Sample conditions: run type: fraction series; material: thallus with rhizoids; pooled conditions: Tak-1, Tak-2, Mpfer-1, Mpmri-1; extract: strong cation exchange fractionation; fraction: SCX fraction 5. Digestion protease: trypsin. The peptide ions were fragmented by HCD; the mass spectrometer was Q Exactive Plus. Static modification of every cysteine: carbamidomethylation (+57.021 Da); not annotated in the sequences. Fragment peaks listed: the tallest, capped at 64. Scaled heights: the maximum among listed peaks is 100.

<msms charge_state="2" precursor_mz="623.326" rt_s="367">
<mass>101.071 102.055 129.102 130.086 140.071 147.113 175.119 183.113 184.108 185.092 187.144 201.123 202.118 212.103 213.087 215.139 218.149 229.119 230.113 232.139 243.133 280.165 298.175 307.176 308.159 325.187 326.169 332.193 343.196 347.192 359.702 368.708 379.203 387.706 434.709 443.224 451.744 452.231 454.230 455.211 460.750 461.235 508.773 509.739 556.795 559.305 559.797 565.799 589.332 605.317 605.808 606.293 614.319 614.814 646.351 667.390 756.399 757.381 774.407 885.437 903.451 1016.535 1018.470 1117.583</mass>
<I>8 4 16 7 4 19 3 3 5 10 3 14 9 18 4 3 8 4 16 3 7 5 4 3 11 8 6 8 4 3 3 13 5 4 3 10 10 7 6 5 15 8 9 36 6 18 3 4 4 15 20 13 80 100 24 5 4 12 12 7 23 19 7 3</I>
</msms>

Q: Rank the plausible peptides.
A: QTIEQGKENAK (firm, 99%)

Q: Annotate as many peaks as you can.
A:
y1 +K	147.113
y2 +A	218.149
y3 +N	332.193
y4 +E	461.235
y5 +K	589.332
y6 +G	646.351
y7 +Q	774.407
y7++	387.706
y8 +E	903.451
y8++	452.231
y9 +I	1016.535
y9++	508.773
y10 +T	1117.583
b2 +QT	230.113
b3 +I	343.196
y1-H2O	129.102
y1-NH3	130.086
y2-NH3	201.123
y4-H2O	443.224
y7-H2O	756.399
y7-NH3	757.381
y8-H2O	885.437
b2-H2O	212.103
b2-NH3	213.087
b3-H2O	325.187
b3-NH3	326.169
b4-H2O	454.230
b4-NH3	455.211
a1	101.071
a2	202.118
precursor-H2O++	614.319
precursor-NH3++	614.814
internal TI-CO	187.144
internal TI	215.139
internal IE	243.133
Imm-E	102.055

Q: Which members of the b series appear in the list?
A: b2 and b3.

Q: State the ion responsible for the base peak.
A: The ion precursor-NH3++ accounts for m/z 614.814: the whole peptide after loss of ammonia.